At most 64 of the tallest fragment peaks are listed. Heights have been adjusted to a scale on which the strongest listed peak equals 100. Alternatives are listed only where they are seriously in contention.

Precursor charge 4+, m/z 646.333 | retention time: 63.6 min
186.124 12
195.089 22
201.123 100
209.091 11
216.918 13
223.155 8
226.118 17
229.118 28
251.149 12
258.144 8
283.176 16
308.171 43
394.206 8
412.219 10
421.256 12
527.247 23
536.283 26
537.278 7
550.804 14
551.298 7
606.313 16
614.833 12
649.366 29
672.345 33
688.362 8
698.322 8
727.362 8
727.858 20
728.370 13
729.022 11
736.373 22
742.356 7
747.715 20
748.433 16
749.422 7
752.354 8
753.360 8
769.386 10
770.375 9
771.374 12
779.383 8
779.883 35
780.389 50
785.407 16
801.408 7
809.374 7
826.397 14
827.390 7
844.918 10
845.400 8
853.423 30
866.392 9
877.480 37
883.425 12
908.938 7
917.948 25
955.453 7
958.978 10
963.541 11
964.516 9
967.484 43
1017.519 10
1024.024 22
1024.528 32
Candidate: DLIGHIVEFSQDQHGSRFIQQK
Confidence: very strong
PTMs: none; Chemical formula: C114H176N34O35; Monoisotopic mass: 2581.3037 Da; Cleavages seen: 13 of 21; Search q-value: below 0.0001; Protein: Pumilio homolog 2 (Pum2, Q80U58); Protein's organism: Mus musculus; Neutral mass: 2581.303 Da
Peak labels:
186.124 12 ?
195.089 22 internal GH
201.123 100 a2
209.091 11 ?
216.918 13 ?
223.155 8 internal HI-CO
226.118 17 ?
229.118 28 b2
251.149 12 internal HI
258.144 8 y2-NH3
283.176 16 ?
308.171 43 internal IGH
394.206 8 ?
412.219 10 ?
421.256 12 internal LIGH
527.247 23 ?
536.283 26 b5
537.278 7 ?
550.804 14 y9++
551.298 7 ?
606.313 16 y10-NH3++
614.833 12 y10++
649.366 29 b6
672.345 33 y11++
688.362 8 ?
698.322 8 ?
727.362 8 b19+++
727.858 20 y12-NH3++
728.370 13 ?
729.022 11 ?
736.373 22 y12++
742.356 7 ?
747.715 20 y19+++
748.433 16 b7
749.422 7 ?
752.354 8 ?
753.360 8 ?
769.386 10 ?
770.375 9 ?
771.374 12 y13-NH3++
779.383 8 ?
779.883 35 y13++
780.389 50 y13++ isotope
785.407 16 y20+++
801.408 7 ?
809.374 7 ?
826.397 14 ?
827.390 7 ?
844.918 10 y14-NH3++
845.400 8 ?
853.423 30 y14++
866.392 9 ?
877.480 37 b8
883.425 12 ?
908.938 7 y15-H2O++
917.948 25 y15++
955.453 7 ?
958.978 10 y16-NH3++
963.541 11 y8
964.516 9 ?
967.484 43 y16++
1017.519 10 ?
1024.024 22 y17++
1024.528 32 y17++ isotope

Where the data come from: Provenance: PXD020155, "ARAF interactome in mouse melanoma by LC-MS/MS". The sample originates from Mus musculus. Experimental condition: strain: NRAS-mutated mouse melanoma cells; material: cultured melanoma cells; medium: HAM F-12 with 10% fetal bovine serum; extract: anti-ARAF immunoprecipitation, on-bead tryptic digest. Protease: trypsin. The instrument in this experiment was Q Exactive HF-X; ions were fragmented by HCD.